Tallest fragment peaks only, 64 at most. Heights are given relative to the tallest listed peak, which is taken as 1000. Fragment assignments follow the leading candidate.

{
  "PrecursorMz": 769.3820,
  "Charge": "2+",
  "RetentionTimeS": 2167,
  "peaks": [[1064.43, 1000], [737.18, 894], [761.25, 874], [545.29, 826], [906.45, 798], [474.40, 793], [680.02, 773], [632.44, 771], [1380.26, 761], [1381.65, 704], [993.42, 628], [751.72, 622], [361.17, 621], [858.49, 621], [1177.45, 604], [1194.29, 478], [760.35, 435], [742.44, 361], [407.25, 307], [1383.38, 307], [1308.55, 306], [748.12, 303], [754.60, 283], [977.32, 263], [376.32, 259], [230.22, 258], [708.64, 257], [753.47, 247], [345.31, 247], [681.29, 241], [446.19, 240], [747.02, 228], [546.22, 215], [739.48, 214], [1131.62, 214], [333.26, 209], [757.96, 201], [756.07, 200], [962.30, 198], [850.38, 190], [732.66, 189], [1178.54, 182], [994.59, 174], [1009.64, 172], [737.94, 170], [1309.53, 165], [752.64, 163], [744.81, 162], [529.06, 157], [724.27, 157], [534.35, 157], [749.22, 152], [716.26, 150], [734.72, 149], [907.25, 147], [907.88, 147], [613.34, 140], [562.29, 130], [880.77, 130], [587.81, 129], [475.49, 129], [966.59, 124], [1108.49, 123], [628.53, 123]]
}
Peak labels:
407.25,y3 +TMR
680.02,y6 +GSE
906.45,y8 +PE
993.42,y9 +S
1064.43,y10 +A
1177.45,y11 +I
361.17,b1 +(tmt)-M
474.40,b2 +I
545.29,b3 +A
632.44,b4 +S
858.49,b6 +PE
1131.62,b9 +GSE
333.26,a1
446.19,a2
760.35,parent-H2O^2+
761.25,parent-NH3^2+
475.49,b2 13C
546.22,b3 13C
907.25,y8 13C
994.59,y9 13C
1178.54,y11 13C
Ranked matches:
1. (tmt)-MIASPEGSETMR (confident)
Mods: a TMT 6/10/11-plex tag on the N-terminus
Formula: C60[13C]4H109N16[15N]O22S2
Calculated mass: 1536.7479 Da
Precursor error: +1.0 ppm
Intensity explained: 49%
Backbone bonds with an ion: 6 of 11

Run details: The study covers Homo sapiens and Mus musculus. Recorded for this sample: material: hippocampus; tmt channels: Ubqln2 knockout and wild type littermates mixed; method: TMT10-plex SPS-MS3, Orbitrap Fusion; fraction: 2. Enzyme: trypsin. Frag. method: CID. Fragment tolerance: 0.5 m/z.